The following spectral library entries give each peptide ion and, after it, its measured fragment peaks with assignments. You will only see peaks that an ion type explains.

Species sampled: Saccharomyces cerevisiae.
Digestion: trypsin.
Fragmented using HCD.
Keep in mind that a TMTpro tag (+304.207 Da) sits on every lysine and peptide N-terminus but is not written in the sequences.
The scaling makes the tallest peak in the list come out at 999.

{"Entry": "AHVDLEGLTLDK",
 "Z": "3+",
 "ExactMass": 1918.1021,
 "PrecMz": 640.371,
 "Mz": [110.071, 257.159, 305.214, 306.693, 364.207, 376.252, 420.749, 451.320, 485.270, 513.311, 513.781, 514.282, 566.348, 612.380, 679.432, 727.406, 780.479, 950.585, 951.587],
 "h": [119, 155, 78, 52, 999, 140, 174, 505, 149, 222, 297, 332, 351, 81, 194, 130, 212, 55, 56],
 "ann": ["Imm-H", "b2^2", "whole tag", "b3^2", "b4^2", "b1", "b5^2", "y1", "b6^2", "b2", "b7^2", "b7^2 13C", "y2", "b3", "y3", "b4", "y4", "y6", "y6 13C"]}
Estimated probability: 90%

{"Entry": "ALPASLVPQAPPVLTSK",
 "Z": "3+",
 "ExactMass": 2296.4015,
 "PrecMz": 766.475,
 "Mz": [169.133, 197.128, 226.118, 294.181, 297.155, 305.214, 376.251, 407.264, 451.320, 474.806, 489.335, 523.332, 538.352, 639.399, 657.425, 726.447, 744.457, 752.483, 829.545, 839.529, 851.550, 857.540, 928.615, 948.604, 956.609, 1045.656, 1116.690, 1341.804, 1342.806],
 "h": [92, 105, 590, 195, 544, 111, 335, 159, 335, 85, 969, 999, 279, 488, 203, 460, 600, 321, 103, 193, 114, 619, 94, 347, 935, 936, 101, 126, 144],
 "ann": ["internal VP-CO", "internal VP", "internal PQ", "internal PPV", "internal PQA", "whole tag", "b1", "internal PPVL", "y1", "y6^2", "b2", "y7^2", "y2", "y3", "b4", "b5-H2O", "b5", "y4", "a6", "b6-H2O", "y5", "b6", "a7", "y6", "b7", "y7", "y8", "y10", "y10 13C"]}
Estimated probability: 99%

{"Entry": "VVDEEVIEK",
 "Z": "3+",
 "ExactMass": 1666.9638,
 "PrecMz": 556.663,
 "Mz": [215.139, 243.134, 245.076, 259.092, 281.679, 305.214, 376.288, 404.283, 451.320, 503.351, 562.352, 580.363, 618.378, 693.447, 747.421, 848.468, 876.463, 877.466, 975.531],
 "h": [73, 45, 73, 42, 45, 121, 58, 268, 680, 214, 140, 810, 337, 335, 403, 103, 973, 999, 215],
 "ann": ["internal IE-CO", "internal IE", "internal DE", "internal EE", "y2-H2O^2", "whole tag", "a1", "b1", "y1", "b2", "y2-H2O", "y2", "b3", "y3", "b4", "a5", "b5", "b5 13C", "b6"]}
Estimated probability: 99%

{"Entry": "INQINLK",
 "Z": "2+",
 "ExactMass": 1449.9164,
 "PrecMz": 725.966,
 "Mz": [243.108, 305.214, 390.304, 418.299, 451.320, 532.341, 564.404, 632.406, 660.400, 678.447, 717.452, 745.490, 773.484, 791.530, 887.526, 919.588, 972.621, 1000.611, 1033.632],
 "h": [135, 620, 339, 847, 999, 405, 500, 226, 760, 879, 376, 214, 612, 306, 713, 208, 106, 462, 633],
 "ann": ["internal NQ", "whole tag", "a1", "b1", "y1", "b2", "y2", "a3", "b3", "y3", "prec-NH3^2", "a4", "b4", "y4", "b5", "y5", "a6", "b6", "y6"]}
Estimated probability: 99%

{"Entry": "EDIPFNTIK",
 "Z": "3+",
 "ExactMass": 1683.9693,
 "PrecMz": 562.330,
 "Mz": [120.081, 198.087, 216.098, 217.133, 245.128, 305.214, 359.171, 434.256, 451.320, 549.284, 564.404, 634.373, 662.368, 665.452, 761.484, 762.466, 779.495, 878.493, 906.488, 1020.532],
 "h": [117, 44, 56, 142, 72, 83, 130, 57, 999, 943, 361, 127, 935, 113, 55, 48, 76, 57, 151, 42],
 "ann": ["Imm-F", "internal NT-H2O", "internal NT", "internal PF-CO", "internal PF", "whole tag", "internal PFN", "b1", "y1", "b2", "y2", "a3", "b3", "y3", "y4-H2O", "y4-NH3", "y4", "a5", "b5", "b6"]}
Estimated probability: 99%